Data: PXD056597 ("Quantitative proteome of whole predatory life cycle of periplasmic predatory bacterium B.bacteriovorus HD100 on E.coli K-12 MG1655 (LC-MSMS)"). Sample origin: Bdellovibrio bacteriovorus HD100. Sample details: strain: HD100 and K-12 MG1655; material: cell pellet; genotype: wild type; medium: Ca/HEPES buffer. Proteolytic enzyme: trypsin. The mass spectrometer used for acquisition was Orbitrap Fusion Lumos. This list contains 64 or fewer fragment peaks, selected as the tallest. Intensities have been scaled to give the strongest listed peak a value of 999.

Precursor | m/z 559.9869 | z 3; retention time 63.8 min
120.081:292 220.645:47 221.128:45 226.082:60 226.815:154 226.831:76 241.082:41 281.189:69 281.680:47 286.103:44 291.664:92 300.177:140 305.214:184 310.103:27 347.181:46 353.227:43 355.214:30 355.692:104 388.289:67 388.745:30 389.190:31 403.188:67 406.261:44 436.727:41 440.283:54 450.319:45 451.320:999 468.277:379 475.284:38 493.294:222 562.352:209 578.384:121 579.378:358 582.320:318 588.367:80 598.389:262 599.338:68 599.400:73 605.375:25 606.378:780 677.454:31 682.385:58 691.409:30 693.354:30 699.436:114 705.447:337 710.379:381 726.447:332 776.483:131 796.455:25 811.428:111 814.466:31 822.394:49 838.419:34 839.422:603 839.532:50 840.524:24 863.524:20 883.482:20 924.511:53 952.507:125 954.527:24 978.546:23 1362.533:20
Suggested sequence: (+304.21)-YNQELFQK(+304.21) (99%)
Chemical formula: C65[13C]14H122N14[15N]4O21; Calculated mass: 1676.9383 Da; Intensity explained: 55%; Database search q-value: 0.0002; From protein: PLD phosphodiesterase domain-containing protein (Bd1257, Q6MNJ6); Location: 55-62; Stretches of unproven order: none
Ion assignments: y1+ +K(+304.21) at 451.32, y2+ +Q at 579.38, y3+ +F at 726.45, y4+ +L at 839.53, b1+ +(+304.21)-Y at 468.28, b2+ +N at 582.32, b3+ +Q at 710.38, b4+ +E at 839.42, b5+ +L at 952.51, y2-NH3+ at 562.35, y2-NH3++ at 281.68, y3-NH3++ at 355.21, b3-NH3+ at 693.35, b4-NH3+ at 822.39, a1+ at 440.28, a3+ at 682.39, a4+ at 811.43, a5+ at 924.51, imm(F) at 120.08, cleaved tag at 305.21
Probable second peptide in the scan: (+304.21)-TSIVASDTFK(+304.21) (3+), giving b2+ at 493.29, y2+ at 598.39, b3+ at 606.38, y3+ at 699.44, b4+ at 705.45, b5+ at 776.48, y4+ at 814.47, b7+ at 978.55